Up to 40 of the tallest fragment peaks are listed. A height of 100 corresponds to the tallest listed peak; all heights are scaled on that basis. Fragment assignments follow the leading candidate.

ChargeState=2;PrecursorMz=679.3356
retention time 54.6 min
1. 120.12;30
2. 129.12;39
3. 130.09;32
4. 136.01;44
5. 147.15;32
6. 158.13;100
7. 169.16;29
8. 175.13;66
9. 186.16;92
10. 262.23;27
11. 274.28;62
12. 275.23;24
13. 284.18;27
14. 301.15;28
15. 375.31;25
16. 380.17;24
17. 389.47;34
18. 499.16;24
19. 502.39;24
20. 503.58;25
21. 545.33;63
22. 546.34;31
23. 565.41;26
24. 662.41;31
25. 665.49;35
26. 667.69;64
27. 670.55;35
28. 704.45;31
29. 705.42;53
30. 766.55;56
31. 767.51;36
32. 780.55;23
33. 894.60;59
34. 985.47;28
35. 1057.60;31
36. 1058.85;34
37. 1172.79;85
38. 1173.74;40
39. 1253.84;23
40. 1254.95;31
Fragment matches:
y1-H2O: 129.12
Y immonium: 136.01
y1: 147.15
a2: 158.13
b2-NH3: 169.16
b2: 186.16
b3-NH3: 284.18
b3: 301.15
y3: 389.47
y4: 502.39
y5: 665.49
p-H2O^2: 670.55
y6: 766.55
y6+i: 767.51
y7: 894.60
y8: 1057.60
y9: 1172.79
y9+i: 1173.74
Top hit: NADYQTYLLEK (almost certain, 99%)
Matched intensity: 52%
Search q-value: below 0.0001
Observed mass: 1356.657 Da
Residues whose order the peaks leave open: N1-A2, L9-E10

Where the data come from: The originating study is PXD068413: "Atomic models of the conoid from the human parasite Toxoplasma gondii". The analysed material came from Toxoplasma gondii. Peptides were produced with trypsin as the protease. The measurements were made on Orbitrap Eclipse. Expect fragment mass errors of up to 0.5 m/z.